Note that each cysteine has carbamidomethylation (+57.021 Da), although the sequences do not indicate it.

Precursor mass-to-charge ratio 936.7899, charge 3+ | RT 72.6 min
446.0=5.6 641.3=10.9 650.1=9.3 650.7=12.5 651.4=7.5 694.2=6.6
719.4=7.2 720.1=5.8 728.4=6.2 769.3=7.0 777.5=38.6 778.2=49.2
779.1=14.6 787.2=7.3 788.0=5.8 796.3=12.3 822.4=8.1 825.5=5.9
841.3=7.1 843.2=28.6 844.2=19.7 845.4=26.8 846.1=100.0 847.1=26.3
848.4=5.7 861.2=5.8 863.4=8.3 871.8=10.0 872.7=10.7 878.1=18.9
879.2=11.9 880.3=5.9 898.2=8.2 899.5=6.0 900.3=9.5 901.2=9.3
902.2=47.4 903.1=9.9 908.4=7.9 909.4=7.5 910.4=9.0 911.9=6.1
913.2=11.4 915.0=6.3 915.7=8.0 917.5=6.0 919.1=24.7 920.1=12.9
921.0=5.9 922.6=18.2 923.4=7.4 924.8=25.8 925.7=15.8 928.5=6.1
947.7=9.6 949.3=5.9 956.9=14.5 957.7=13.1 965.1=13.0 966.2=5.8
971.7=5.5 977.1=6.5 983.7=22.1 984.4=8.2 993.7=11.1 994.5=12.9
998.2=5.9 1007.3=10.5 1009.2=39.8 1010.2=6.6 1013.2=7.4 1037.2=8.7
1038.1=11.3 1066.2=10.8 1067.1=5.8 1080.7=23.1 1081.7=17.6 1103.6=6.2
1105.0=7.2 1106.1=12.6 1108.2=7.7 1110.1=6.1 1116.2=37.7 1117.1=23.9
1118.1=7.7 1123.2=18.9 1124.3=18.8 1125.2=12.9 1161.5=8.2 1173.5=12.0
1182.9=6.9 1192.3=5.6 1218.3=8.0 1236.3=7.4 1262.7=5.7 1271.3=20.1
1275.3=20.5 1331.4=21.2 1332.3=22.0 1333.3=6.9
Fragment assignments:
b16-H2O 2+ or y6	777.5
b17 2+	843.2
b26 2+	1331.4
y7	878.1
y10	1123.2
b19 2+	922.6
b20-H2O 2+	956.9
y8	965.1
y7 isotope	879.2
b13-H2O 2+	641.3
y9	1066.2
b18 2+	871.8
b9	900.3
b13 2+	650.1
y17 2+	898.2
y11	1236.3
b10	1013.2
y16 2+	841.3
y8 isotope	966.2
y9 isotope	1067.1
y7-NH3	861.2
y24 2+	1262.7
y3	446.0
Potential peptides:
  VGQAIDSNDLNTASSVLGTSTDTDWIK | 0.90
Mods: none | Elemental formula: C118H190N32O47 | Explained intensity: 22% | Bond coverage: 12 of 26 | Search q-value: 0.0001 | Residues the ladder does not order: V1-Q3, A4-D9, T12-A13, S14-V16, T21-D24, W25-I26

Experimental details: Enzyme used for proteolysis: trypsin. Fragmentation type: CID. Fragment masses are of low resolution, good to about 0.5 m/z.